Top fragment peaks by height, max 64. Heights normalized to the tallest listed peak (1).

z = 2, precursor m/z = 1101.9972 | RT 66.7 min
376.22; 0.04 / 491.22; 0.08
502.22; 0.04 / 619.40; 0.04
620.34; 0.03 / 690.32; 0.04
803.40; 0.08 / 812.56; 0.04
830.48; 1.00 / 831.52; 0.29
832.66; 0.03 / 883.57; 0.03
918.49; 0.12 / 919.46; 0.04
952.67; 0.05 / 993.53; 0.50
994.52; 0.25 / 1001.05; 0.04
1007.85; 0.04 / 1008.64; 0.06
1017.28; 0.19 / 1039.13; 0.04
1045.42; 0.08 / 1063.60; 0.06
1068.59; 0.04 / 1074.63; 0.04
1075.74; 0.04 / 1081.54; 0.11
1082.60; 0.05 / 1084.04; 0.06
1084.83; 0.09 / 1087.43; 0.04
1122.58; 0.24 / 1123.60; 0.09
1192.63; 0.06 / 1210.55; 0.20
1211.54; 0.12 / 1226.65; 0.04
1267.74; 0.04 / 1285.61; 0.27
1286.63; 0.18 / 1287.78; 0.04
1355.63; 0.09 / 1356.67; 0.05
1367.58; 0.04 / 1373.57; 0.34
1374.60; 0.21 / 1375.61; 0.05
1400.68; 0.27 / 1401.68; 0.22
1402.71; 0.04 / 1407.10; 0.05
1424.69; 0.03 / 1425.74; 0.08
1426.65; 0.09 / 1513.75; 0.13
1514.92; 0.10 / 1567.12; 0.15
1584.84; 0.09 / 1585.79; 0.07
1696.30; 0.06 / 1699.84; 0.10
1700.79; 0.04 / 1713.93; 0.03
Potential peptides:
- AVEGFDALDYEYPLEDGSGR | 0.99
PTMs: none | Calculated mass: 2201.9753 Da | Precursor error: +2.1 ppm | Residues the ladder does not order: A1-V2, G4-F5, P13-L14, G17-R20
Labelled peaks: 830.48: y8; 993.53: y9; 1373.57: b12; 831.52: y8+i; 1285.61: y11; 1400.68: y12; 994.52: y9+i; 1122.58: y10; 1401.68: y12+i; 1374.60: b12+i; 1210.55: b11; 1017.28: y18(2+); 1286.63: y11+i; 1513.75: y13; 1211.54: b11+i; 918.49: b9; 1081.54: b10; 1514.92: y13+i; 1699.84: y15; 1355.63: b12-H2O; 1584.84: y14; 1123.60: y10+i; 803.40: b8; 491.22: y5; 1585.79: y14+i; 1192.63: b11-H2O; 1063.60: b10-H2O; 952.67: y17(2+); 1082.60: b10+i; 919.46: b9+i; 690.32: b7; 376.22: y4; 1267.74: y11-H2O; 812.56: y8-H2O; 619.40: b6; 1700.79: y15+i; 620.34: y6

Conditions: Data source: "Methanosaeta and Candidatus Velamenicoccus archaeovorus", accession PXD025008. Experimental condition: run type: fraction series; organism: Methanosaeta and Candidatus Velamenicoccus archaeovorus (enrichment culture); material: cells; medium: methanogenic medium with limonene as carbon source; extract: 10 000 S pellet (10kS cells); fraction: gel slice 10. For digestion, trypsin was used. Mass spectrometer LTQ Orbitrap Velos, fragmentation CID. Fragment masses are of low resolution, good to about 0.5 m/z.